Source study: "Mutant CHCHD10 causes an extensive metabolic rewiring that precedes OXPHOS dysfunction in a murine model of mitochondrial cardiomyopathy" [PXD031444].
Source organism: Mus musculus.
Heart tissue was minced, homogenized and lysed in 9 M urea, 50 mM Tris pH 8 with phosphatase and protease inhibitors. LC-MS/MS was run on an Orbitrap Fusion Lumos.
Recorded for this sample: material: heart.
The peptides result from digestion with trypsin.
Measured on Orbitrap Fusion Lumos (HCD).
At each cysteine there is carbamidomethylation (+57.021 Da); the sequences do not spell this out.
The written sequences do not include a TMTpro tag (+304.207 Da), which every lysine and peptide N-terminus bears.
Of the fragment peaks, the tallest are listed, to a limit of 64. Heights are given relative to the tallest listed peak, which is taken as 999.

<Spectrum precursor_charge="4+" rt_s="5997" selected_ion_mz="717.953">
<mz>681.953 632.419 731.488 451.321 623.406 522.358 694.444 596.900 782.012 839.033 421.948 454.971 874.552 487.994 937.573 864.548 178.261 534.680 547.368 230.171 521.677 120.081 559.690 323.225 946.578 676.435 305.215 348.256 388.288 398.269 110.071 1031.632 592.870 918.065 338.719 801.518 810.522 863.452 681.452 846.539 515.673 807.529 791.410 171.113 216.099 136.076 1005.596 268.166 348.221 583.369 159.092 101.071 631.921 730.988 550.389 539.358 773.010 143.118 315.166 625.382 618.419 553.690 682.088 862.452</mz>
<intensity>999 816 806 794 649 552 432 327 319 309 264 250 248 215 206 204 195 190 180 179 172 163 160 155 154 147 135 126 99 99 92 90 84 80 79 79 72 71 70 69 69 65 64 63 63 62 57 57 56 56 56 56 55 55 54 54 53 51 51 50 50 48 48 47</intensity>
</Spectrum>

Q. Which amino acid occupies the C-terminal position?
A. That is lysine (K).

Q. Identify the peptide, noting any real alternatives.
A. SVKGLVAVVTGGASGLGLATAK
Reliability: near certain, 99%

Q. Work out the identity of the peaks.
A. {"143.118": "int GL-CO", "171.113": "int GL", "216.099": "int TGG", "305.215": "tag ion", "315.166": "int VTGG", "338.719": "y4-H2O²⁺", "451.321": "y1", "522.358": "y2", "547.368": "b5²⁺", "596.900": "b6²⁺", "623.406": "y3", "625.382": "y11²⁺", "632.419": "b7²⁺", "676.435": "y4-H2O", "681.953": "b8²⁺", "694.444": "y4", "731.488": "b9²⁺", "773.010": "b10-H2O²⁺", "782.012": "b10²⁺", "801.518": "b11-H2O²⁺", "807.529": "y5", "810.522": "b11²⁺", "839.033": "b12²⁺", "846.539": "y6-H2O", "864.548": "y6", "874.552": "b13²⁺", "918.065": "b14²⁺", "937.573": "b15-H2O²⁺", "946.578": "b15²⁺", "1031.632": "b17²⁺"}

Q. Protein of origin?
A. 3-hydroxyacyl-CoA dehydrogenase type-2 (Hsd17b10, A2AFQ2), residues 7 to 28.

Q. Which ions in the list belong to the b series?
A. b5, b6, b7, b8, b9, b10, b11, b12, b13, b14, b15 and b17.